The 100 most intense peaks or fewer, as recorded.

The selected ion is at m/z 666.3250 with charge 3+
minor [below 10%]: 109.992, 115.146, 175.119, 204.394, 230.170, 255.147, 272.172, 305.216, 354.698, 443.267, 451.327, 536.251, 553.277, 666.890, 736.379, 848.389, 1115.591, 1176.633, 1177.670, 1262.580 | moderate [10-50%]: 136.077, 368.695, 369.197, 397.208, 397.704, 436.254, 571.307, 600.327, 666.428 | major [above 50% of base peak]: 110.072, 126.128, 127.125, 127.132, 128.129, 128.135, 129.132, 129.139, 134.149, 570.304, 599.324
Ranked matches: {"(tmtpro)-MYHGIQDYDPNSPR": "very high, 99%"}
Modified residues: a TMTpro tag on the N-terminus | Elemental formula: C81[13C]7H130N22[15N]2O27S | Calculated monoisotopic mass: 1995.9434 Da | Share of listed intensity explained: 90% | Bond coverage: 8 of 13 | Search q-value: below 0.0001 | Source protein: Phytanoyl-CoA dioxygenase, peroxisomal (Phyh, O35386)
Assigned peaks: 110.07 -> imm H | 126.13 -> reporter | 127.13 -> reporter | 127.13 -> reporter | 128.13 -> reporter | 128.14 -> reporter | 129.13 -> reporter | 129.14 -> reporter | 134.15 -> reporter | 136.08 -> imm Y | 175.12 -> y1 | 255.15 -> y2-17 | 272.17 -> y2 | 305.22 -> intact tag | 368.70 -> b3^2+ | 369.20 -> b3^2+ isotope | 397.21 -> b4^2+ | 436.25 -> b1 | 553.28 -> y5-17 | 570.30 -> y5 | 571.31 -> y5 isotope | 599.32 -> b2 | 600.33 -> b2 isotope | 736.38 -> b3 | 848.39 -> y7

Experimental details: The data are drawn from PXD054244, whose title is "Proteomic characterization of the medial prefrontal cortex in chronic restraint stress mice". The sample comes from Mus musculus. Sample conditions: material: medial prefrontal cortex. The protein sample was treated with trypsin for digestion. What were the spectra measured on? Orbitrap Fusion Lumos.